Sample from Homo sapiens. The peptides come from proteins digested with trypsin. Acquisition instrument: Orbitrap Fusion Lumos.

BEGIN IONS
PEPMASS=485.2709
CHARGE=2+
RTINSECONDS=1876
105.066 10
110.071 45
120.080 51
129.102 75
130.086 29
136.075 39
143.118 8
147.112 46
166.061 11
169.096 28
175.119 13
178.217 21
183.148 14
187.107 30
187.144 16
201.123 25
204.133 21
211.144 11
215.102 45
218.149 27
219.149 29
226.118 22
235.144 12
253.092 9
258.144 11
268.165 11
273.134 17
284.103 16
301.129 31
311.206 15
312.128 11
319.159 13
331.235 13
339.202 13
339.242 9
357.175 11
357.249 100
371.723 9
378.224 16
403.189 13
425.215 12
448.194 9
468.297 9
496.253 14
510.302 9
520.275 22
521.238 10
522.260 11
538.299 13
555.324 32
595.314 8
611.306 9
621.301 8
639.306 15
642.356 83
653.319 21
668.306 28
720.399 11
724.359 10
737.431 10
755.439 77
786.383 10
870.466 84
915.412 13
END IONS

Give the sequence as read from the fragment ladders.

Precursor: m/z 485.2709; charge: 2+; neutral mass: 968.527 Da.

y ladder, starting at 19.018 for water plus a proton, read from the C-terminus:
y1 147.112: +128.094 = K
y2 218.149: +71.037 = A
y3 331.235: +113.086 = L/I
y5 555.324: +224.089 = possibly H + S (order not shown)
y6 642.356: +87.032 = S
y7 755.439: +113.083 = L/I
y8 870.466: +115.027 = D
Subtract the last y ion from the whole peptide (MH+): 99.07 = V

Stepping through the b ions from the N-terminus, beginning from a proton (1.007):
b2 215.102: +214.095 = possibly D + V (order not shown)
b ion 639.306: +424.204 = a gap, left open
Remaining mass between the last b ion and MH+ - H2O: 312.22 = maybe R + R

What the steps support is VDLS{224.089}LAK; they leave the rest open. L = Leu or Ile.

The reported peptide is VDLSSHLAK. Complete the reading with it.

SH accounts for the 224.089 gap (calc. 224.091).
Its calculated mass is 968.529 Da, and the precursor gives 968.527.

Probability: 99%
Annotation: immonium H (110.071) | y1-H2O (129.102) | y1-NH3 (130.086) | y1 (147.112) | a2 (187.107) | y2-NH3 (201.123) | b2 (215.102) | y2 (218.149) | SSH internal (312.128) | y3 (331.235) | y7 2+ (378.224) | LSSH internal (425.215) | y5-NH3 (538.299) | y5 (555.324) | b6-H2O (621.301) | b6 (639.306) | y6 (642.356) | y7-H2O (737.431) | y7 (755.439) | y8 (870.466)